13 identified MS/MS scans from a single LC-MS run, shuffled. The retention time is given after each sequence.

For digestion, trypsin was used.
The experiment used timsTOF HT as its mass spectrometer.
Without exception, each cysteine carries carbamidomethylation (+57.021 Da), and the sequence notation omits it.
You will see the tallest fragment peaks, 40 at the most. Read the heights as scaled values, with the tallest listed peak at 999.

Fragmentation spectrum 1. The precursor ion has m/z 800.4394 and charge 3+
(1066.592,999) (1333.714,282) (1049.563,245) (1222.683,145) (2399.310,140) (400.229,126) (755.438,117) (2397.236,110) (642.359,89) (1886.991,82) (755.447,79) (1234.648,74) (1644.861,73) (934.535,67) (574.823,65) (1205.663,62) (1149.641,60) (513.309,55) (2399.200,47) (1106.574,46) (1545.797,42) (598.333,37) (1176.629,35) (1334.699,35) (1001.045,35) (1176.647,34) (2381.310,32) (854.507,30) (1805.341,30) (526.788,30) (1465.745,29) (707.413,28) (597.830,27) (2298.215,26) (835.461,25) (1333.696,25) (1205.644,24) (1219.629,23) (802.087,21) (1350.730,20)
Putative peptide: LLEHTLQVDVGQPDVLELPQR
Conf.: 99%
Peak annotations:
(1066.592,999) [y9+] (1333.714,282) [b12+] (1049.563,245) [b9+] (1222.683,145) [unknown] (2399.310,140) [p+] (400.229,126) [y3+] (755.438,117) [y6+] (2397.236,110) [unknown] (642.359,89) [y5+] (1886.991,82) [b17+] (755.447,79) [unknown] (1234.648,74) [y11-NH3+] (1644.861,73) [b15+] (934.535,67) [b8+] (574.823,65) [b10++] (1205.663,62) [unknown] (1149.641,60) [unknown] (513.309,55) [y4+] (2399.200,47) [unknown] (1106.574,46) [unknown] (1545.797,42) [b14+] (598.333,37) [y10++ M+1] (1176.629,35) [y10-H2O+] (1334.699,35) [unknown] (1001.045,35) [unknown] (1176.647,34) [unknown] (2381.310,32) [unknown] (854.507,30) [y7+] (1805.341,30) [unknown] (526.788,30) [unknown] (1465.745,29) [y13+] (707.413,28) [b6+] (597.830,27) [y10++] (2298.215,26) [unknown] (835.461,25) [b7+] (1333.696,25) [unknown] (1205.644,24) [b11+] (1219.629,23) [unknown] (802.087,21) [unknown] (1350.730,20) [y12+]
tR = 77.3 min

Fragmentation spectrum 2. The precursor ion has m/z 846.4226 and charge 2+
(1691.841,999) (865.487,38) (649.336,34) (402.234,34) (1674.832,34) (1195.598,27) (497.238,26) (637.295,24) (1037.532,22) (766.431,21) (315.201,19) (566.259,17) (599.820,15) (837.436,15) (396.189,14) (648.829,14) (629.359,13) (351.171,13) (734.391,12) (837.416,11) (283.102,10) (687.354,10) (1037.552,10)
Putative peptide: (-17.03)-QNGLTSAGDVHQVSPAK
Conf.: 99%
Peak annotations:
(1691.841,999) [unknown] (865.487,38) [y8+] (649.336,34) [unknown] (402.234,34) [y4+] (1674.832,34) [unknown] (1195.598,27) [y12+] (497.238,26) [b5+] (637.295,24) [b7-H2O+] (1037.532,22) [y10+] (766.431,21) [y7+] (315.201,19) [y3+] (566.259,17) [b6-H2O+] (599.820,15) [unknown] (837.436,15) [unknown] (396.189,14) [b4+] (648.829,14) [y13++] (629.359,13) [y6+] (351.171,13) [unknown] (734.391,12) [unknown] (837.416,11) [p-H2O++] (283.102,10) [b3+] (687.354,10) [unknown] (1037.552,10) [unknown]
tR = 44.3 min

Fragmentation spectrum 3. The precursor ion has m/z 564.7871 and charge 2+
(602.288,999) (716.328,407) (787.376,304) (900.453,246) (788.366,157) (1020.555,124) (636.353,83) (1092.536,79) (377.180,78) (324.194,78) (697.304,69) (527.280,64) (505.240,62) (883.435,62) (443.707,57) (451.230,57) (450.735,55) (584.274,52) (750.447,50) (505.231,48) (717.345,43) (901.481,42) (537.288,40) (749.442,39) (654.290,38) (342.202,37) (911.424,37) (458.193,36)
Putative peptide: EVLANPQSDR
Conf.: 99%
Peak annotations:
(602.288,999) [y5+] (716.328,407) [y6+] (787.376,304) [y7+] (900.453,246) [y8+] (788.366,157) [unknown] (1020.555,124) [unknown] (636.353,83) [unknown] (1092.536,79) [unknown] (377.180,78) [y3+] (324.194,78) [b3-H2O+] (697.304,69) [unknown] (527.280,64) [b5+] (505.240,62) [y4+] (883.435,62) [y8-NH3+] (443.707,57) [unknown] (451.230,57) [unknown] (450.735,55) [y8++] (584.274,52) [y5-H2O+] (750.447,50) [unknown] (505.231,48) [unknown] (717.345,43) [unknown] (901.481,42) [unknown] (537.288,40) [unknown] (749.442,39) [unknown] (654.290,38) [unknown] (342.202,37) [b3+] (911.424,37) [unknown] (458.193,36) [unknown]
tR = 31.4 min

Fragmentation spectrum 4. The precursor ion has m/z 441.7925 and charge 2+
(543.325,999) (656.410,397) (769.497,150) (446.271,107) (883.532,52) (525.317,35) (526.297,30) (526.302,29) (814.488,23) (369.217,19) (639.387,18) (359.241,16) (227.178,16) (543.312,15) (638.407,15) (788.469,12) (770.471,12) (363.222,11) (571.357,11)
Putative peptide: ILLPSALR
Conf.: 99%
Peak annotations:
(543.325,999) [y5+] (656.410,397) [y6+] (769.497,150) [y7+] (446.271,107) [y4+] (883.532,52) [unknown] (525.317,35) [y5-H2O+] (526.297,30) [y5-NH3+] (526.302,29) [unknown] (814.488,23) [unknown] (369.217,19) [unknown] (639.387,18) [y6-NH3+] (359.241,16) [y3+] (227.178,16) [b2+] (543.312,15) [unknown] (638.407,15) [y6-H2O+] (788.469,12) [unknown] (770.471,12) [unknown] (363.222,11) [unknown] (571.357,11) [unknown]
tR = 64.6 min

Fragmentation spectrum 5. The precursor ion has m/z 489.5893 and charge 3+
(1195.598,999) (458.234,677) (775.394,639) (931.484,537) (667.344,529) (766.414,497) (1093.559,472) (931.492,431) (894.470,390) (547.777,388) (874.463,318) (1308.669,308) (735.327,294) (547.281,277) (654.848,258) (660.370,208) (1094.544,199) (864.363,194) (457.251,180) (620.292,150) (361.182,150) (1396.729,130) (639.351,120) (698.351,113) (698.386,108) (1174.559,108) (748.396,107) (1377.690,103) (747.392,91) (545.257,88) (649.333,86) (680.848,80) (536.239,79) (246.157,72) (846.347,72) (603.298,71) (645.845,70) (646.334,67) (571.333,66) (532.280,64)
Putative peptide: ASLTYGVDLDREK
Conf.: 99%
Peak annotations:
(1195.598,999) [y10+] (458.234,677) [unknown] (775.394,639) [y6+] (931.484,537) [y8+] (667.344,529) [unknown] (766.414,497) [unknown] (1093.559,472) [unknown] (931.492,431) [unknown] (894.470,390) [unknown] (547.777,388) [y9++] (874.463,318) [y7+] (1308.669,308) [y11+] (735.327,294) [unknown] (547.281,277) [y4+] (654.848,258) [y11++] (660.370,208) [y5+] (1094.544,199) [y9+] (864.363,194) [unknown] (457.251,180) [unknown] (620.292,150) [unknown] (361.182,150) [unknown] (1396.729,130) [unknown] (639.351,120) [unknown] (698.351,113) [y12++] (698.386,108) [unknown] (1174.559,108) [b11-NH3+] (748.396,107) [unknown] (1377.690,103) [y12-H2O+] (747.392,91) [unknown] (545.257,88) [unknown] (649.333,86) [unknown] (680.848,80) [unknown] (536.239,79) [unknown] (246.157,72) [unknown] (846.347,72) [unknown] (603.298,71) [unknown] (645.845,70) [y11-H2O++] (646.334,67) [y11-NH3++] (571.333,66) [unknown] (532.280,64) [unknown]
tR = 50.4 min

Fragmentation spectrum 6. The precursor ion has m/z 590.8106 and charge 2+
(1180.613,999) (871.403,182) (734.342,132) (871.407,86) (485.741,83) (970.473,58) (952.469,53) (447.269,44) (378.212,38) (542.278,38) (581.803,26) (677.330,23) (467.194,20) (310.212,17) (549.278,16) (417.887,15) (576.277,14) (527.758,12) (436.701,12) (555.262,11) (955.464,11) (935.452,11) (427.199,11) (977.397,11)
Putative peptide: PLVHGTSNEAR
Conf.: 99%
Peak annotations:
(1180.613,999) [p+] (871.403,182) [y8+] (734.342,132) [y7+] (871.407,86) [unknown] (485.741,83) [y9++] (970.473,58) [y9+] (952.469,53) [y9-H2O+] (447.269,44) [b4+] (378.212,38) [unknown] (542.278,38) [y10++] (581.803,26) [p-H2O++] (677.330,23) [y6+] (467.194,20) [unknown] (310.212,17) [b3+] (549.278,16) [unknown] (417.887,15) [unknown] (576.277,14) [y5+] (527.758,12) [unknown] (436.701,12) [unknown] (555.262,11) [unknown] (955.464,11) [unknown] (935.452,11) [b9+] (427.199,11) [y8-H2O++] (977.397,11) [unknown]
tR = 23.3 min

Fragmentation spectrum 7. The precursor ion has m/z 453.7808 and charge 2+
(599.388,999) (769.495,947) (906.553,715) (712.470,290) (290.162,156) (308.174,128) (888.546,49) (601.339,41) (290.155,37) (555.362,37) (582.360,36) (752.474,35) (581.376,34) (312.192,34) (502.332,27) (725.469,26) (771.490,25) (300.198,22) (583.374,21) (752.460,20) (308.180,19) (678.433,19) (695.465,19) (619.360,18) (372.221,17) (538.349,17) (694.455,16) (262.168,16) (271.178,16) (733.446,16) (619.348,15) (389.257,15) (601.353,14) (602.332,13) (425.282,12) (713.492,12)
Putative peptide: HGLPLTLR
Conf.: 99%
Peak annotations:
(599.388,999) [y5+] (769.495,947) [y7+] (906.553,715) [p+] (712.470,290) [y6+] (290.162,156) [b3-H2O+] (308.174,128) [b3+] (888.546,49) [unknown] (601.339,41) [b6-H2O+] (290.155,37) [unknown] (555.362,37) [unknown] (582.360,36) [y5-NH3+] (752.474,35) [unknown] (581.376,34) [y5-H2O+] (312.192,34) [int(PLT)] (502.332,27) [y4+] (725.469,26) [unknown] (771.490,25) [unknown] (300.198,22) [y5++] (583.374,21) [unknown] (752.460,20) [y7-NH3+] (308.180,19) [unknown] (678.433,19) [unknown] (695.465,19) [unknown] (619.360,18) [b6+] (372.221,17) [y3-NH3+] (538.349,17) [unknown] (694.455,16) [y6-H2O+] (262.168,16) [unknown] (271.178,16) [y2-NH3+] (733.446,16) [unknown] (619.348,15) [unknown] (389.257,15) [y3+] (601.353,14) [unknown] (602.332,13) [unknown] (425.282,12) [unknown] (713.492,12) [unknown]
tR = 50.8 min

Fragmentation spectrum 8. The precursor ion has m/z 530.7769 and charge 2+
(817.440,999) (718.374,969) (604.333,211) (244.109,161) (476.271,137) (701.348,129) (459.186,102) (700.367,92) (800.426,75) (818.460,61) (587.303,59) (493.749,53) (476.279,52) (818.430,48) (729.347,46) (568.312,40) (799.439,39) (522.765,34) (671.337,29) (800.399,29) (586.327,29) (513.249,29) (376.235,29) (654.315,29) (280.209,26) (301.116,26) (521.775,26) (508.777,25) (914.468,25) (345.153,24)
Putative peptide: GWVNQTDLK
Conf.: 99%
Peak annotations:
(817.440,999) [y7+] (718.374,969) [y6+] (604.333,211) [y5+] (244.109,161) [b2+] (476.271,137) [y4+] (701.348,129) [y6-NH3+] (459.186,102) [int(NQTD)] (700.367,92) [y6-H2O+] (800.426,75) [y7-NH3+] (818.460,61) [unknown] (587.303,59) [y5-NH3+] (493.749,53) [y8-NH3++] (476.279,52) [unknown] (818.430,48) [unknown] (729.347,46) [unknown] (568.312,40) [unknown] (799.439,39) [y7-H2O+] (522.765,34) [unknown] (671.337,29) [unknown] (800.399,29) [unknown] (586.327,29) [y5-H2O+] (513.249,29) [unknown] (376.235,29) [unknown] (654.315,29) [unknown] (280.209,26) [unknown] (301.116,26) [unknown] (521.775,26) [p-H2O++] (508.777,25) [unknown] (914.468,25) [unknown] (345.153,24) [unknown]
tR = 47.2 min

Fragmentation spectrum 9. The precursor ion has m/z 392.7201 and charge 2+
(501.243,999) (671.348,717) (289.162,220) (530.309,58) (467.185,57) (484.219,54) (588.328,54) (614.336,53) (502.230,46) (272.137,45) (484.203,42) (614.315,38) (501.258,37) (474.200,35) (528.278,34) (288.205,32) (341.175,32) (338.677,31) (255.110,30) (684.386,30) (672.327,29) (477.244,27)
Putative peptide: LGLPDNR
Conf.: 95%
Peak annotations:
(501.243,999) [y4+] (671.348,717) [y6+] (289.162,220) [y2+] (530.309,58) [unknown] (467.185,57) [unknown] (484.219,54) [y4-NH3+] (588.328,54) [unknown] (614.336,53) [y5+] (502.230,46) [unknown] (272.137,45) [y2-NH3+] (484.203,42) [unknown] (614.315,38) [unknown] (501.258,37) [unknown] (474.200,35) [unknown] (528.278,34) [unknown] (288.205,32) [unknown] (341.175,32) [unknown] (338.677,31) [unknown] (255.110,30) [unknown] (684.386,30) [unknown] (672.327,29) [unknown] (477.244,27) [unknown]
tR = 39.9 min

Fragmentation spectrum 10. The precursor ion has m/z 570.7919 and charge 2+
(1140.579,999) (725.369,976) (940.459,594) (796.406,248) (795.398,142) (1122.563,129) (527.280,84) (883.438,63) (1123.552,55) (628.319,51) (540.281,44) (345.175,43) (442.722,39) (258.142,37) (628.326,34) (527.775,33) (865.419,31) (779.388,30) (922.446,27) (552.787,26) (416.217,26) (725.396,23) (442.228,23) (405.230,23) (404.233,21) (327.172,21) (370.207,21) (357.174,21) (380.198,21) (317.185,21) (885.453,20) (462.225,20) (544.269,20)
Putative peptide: SLGSAPSHQTR
Conf.: 99%
Peak annotations:
(1140.579,999) [p+] (725.369,976) [y6+] (940.459,594) [y9+] (796.406,248) [y7+] (795.398,142) [unknown] (1122.563,129) [unknown] (527.280,84) [y10++] (883.438,63) [y8+] (1123.552,55) [unknown] (628.319,51) [y5+] (540.281,44) [unknown] (345.175,43) [b4+] (442.722,39) [unknown] (258.142,37) [b3+] (628.326,34) [unknown] (527.775,33) [unknown] (865.419,31) [b9+] (779.388,30) [y7-NH3+] (922.446,27) [y9-H2O+] (552.787,26) [unknown] (416.217,26) [b5+] (725.396,23) [unknown] (442.228,23) [y8++] (405.230,23) [unknown] (404.233,21) [y3+] (327.172,21) [b4-H2O+] (370.207,21) [unknown] (357.174,21) [unknown] (380.198,21) [unknown] (317.185,21) [a4+] (885.453,20) [unknown] (462.225,20) [y9-NH3++] (544.269,20) [unknown]
tR = 20.9 min

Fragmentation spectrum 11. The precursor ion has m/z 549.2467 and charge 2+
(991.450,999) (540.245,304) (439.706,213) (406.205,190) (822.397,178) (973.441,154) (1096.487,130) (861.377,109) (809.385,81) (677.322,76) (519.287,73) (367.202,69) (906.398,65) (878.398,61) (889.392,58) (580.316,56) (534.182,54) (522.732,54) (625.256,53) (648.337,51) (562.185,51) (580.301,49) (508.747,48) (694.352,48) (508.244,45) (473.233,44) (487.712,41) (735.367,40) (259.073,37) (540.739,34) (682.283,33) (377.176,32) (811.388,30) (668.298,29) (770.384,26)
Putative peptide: QM(+15.99)SSELGSSR
Conf.: 99%
Peak annotations:
(991.450,999) [unknown] (540.245,304) [p-H2O++] (439.706,213) [unknown] (406.205,190) [y4+] (822.397,178) [y8+] (973.441,154) [unknown] (1096.487,130) [unknown] (861.377,109) [unknown] (809.385,81) [unknown] (677.322,76) [unknown] (519.287,73) [y5+] (367.202,69) [unknown] (906.398,65) [unknown] (878.398,61) [unknown] (889.392,58) [unknown] (580.316,56) [unknown] (534.182,54) [unknown] (522.732,54) [unknown] (625.256,53) [unknown] (648.337,51) [y6+] (562.185,51) [b5-NH3+] (580.301,49) [unknown] (508.747,48) [unknown] (694.352,48) [unknown] (508.244,45) [unknown] (473.233,44) [unknown] (487.712,41) [unknown] (735.367,40) [y7+] (259.073,37) [b2-NH3+] (540.739,34) [p-NH3++] (682.283,33) [unknown] (377.176,32) [unknown] (811.388,30) [unknown] (668.298,29) [unknown] (770.384,26) [unknown]
tR = 21.8 min

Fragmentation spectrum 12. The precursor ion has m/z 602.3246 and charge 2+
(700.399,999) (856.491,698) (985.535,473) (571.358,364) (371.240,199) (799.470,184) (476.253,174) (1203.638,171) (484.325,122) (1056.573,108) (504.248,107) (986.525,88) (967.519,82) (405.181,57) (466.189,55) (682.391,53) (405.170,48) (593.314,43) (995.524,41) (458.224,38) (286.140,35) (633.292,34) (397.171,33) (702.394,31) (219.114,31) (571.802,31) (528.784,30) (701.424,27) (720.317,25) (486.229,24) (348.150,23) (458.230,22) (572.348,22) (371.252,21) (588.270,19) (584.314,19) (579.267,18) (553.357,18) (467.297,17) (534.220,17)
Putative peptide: FAEGVESLPVR
Conf.: 99%
Peak annotations:
(700.399,999) [y6+] (856.491,698) [y8+] (985.535,473) [y9+] (571.358,364) [y5+] (371.240,199) [y3+] (799.470,184) [y7+] (476.253,174) [a5+] (1203.638,171) [p+] (484.325,122) [y4+] (1056.573,108) [y10+] (504.248,107) [b5+] (986.525,88) [unknown] (967.519,82) [y9-H2O+] (405.181,57) [b4+] (466.189,55) [unknown] (682.391,53) [y6-H2O+] (405.170,48) [unknown] (593.314,43) [p-H2O++] (995.524,41) [unknown] (458.224,38) [unknown] (286.140,35) [int(EGV)] (633.292,34) [b6+] (397.171,33) [unknown] (702.394,31) [unknown] (219.114,31) [b2+] (571.802,31) [unknown] (528.784,30) [y10++] (701.424,27) [unknown] (720.317,25) [b7+] (486.229,24) [b5-H2O+] (348.150,23) [unknown] (458.230,22) [unknown] (572.348,22) [unknown] (371.252,21) [unknown] (588.270,19) [unknown] (584.314,19) [unknown] (579.267,18) [unknown] (553.357,18) [unknown] (467.297,17) [y4-NH3+] (534.220,17) [unknown]
tR = 56.7 min

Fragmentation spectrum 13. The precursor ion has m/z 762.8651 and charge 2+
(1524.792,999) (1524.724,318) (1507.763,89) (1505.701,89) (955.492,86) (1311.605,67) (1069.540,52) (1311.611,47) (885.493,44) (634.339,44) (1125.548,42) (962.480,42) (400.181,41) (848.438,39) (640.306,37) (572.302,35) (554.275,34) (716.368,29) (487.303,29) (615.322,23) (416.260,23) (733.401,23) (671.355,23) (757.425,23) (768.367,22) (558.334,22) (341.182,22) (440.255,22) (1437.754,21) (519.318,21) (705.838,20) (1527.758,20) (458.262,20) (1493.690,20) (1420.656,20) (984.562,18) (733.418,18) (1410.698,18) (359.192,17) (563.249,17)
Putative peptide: NVGEYNDVDTASIK
Conf.: 99%
Peak annotations:
(1524.792,999) [unknown] (1524.724,318) [p+] (1507.763,89) [unknown] (1505.701,89) [unknown] (955.492,86) [unknown] (1311.605,67) [y12+] (1069.540,52) [unknown] (1311.611,47) [unknown] (885.493,44) [unknown] (634.339,44) [y6+] (1125.548,42) [y10+] (962.480,42) [y9+] (400.181,41) [b4+] (848.438,39) [y8+] (640.306,37) [unknown] (572.302,35) [unknown] (554.275,34) [y10-H2O++] (716.368,29) [unknown] (487.303,29) [unknown] (615.322,23) [unknown] (416.260,23) [unknown] (733.401,23) [y7+] (671.355,23) [unknown] (757.425,23) [unknown] (768.367,22) [unknown] (558.334,22) [unknown] (341.182,22) [unknown] (440.255,22) [unknown] (1437.754,21) [unknown] (519.318,21) [y5+] (705.838,20) [y13++] (1527.758,20) [unknown] (458.262,20) [unknown] (1493.690,20) [unknown] (1420.656,20) [unknown] (984.562,18) [unknown] (733.418,18) [unknown] (1410.698,18) [y13+] (359.192,17) [unknown] (563.249,17) [b5+]
tR = 45.7 min